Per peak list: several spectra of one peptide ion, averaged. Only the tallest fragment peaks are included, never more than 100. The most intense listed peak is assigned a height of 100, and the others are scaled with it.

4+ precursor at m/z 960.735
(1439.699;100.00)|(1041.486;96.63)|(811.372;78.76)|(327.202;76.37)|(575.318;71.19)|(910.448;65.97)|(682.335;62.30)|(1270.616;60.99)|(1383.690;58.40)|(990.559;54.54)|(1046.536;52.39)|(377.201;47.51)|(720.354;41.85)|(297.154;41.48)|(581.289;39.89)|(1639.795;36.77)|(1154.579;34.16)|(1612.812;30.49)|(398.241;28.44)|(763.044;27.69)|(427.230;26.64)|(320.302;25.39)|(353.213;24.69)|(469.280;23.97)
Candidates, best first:
1. NIVAAGLADRC[+57.0215]EIQVSYAIGVAEPTSIMVETFGTEK (confidence 0.90)
Calculated mass: 3838.9121 Da
Share of listed intensity explained: 71%
Protein match: S-adenosylmethionine synthase (metK, P0A817)
Location: 285-320
Organism: Escherichia coli
Peak assignments: 377.201 y3+, 581.289 y5+, 682.335 y6+, 811.372 y7+, 910.448 y8+, 1041.486 y9+, 1154.579 y10+, 1439.699 y13+, 720.354 y13++, 1639.795 y15+, 327.202 b3+, 398.241 b4+, 469.280 b5+, 1270.616 b12+, 1383.690 b13+

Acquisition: Biological source: Escherichia coli. Fragmentation = HCD.